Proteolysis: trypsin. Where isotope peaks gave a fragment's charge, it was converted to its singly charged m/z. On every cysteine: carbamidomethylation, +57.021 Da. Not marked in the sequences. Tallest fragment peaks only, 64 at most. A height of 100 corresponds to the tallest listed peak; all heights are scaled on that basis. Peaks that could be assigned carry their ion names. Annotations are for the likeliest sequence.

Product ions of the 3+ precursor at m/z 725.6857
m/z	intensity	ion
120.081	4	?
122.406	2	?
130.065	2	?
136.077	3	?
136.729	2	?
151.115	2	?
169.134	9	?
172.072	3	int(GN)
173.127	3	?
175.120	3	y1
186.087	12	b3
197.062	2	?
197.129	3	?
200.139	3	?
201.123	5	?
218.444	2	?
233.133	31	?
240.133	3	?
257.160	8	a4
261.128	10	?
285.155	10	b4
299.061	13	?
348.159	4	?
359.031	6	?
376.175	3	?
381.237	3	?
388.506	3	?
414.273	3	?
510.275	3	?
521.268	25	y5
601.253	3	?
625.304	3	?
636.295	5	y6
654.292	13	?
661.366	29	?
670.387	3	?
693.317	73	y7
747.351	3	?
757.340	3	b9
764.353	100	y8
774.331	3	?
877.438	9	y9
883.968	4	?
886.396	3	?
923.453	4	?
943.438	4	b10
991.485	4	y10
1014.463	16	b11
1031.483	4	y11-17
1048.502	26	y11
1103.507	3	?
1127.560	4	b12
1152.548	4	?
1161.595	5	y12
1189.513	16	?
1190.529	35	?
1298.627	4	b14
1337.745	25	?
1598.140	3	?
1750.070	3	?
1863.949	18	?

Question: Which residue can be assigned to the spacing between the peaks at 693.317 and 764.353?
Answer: They sit 71.036 apart, and that matches alanine (A) (residue mass 71.037).

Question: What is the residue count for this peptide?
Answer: 23 residues in total.

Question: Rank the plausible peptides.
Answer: GGAVGEQSAWALGNIAGDGTSTR, very high, 99%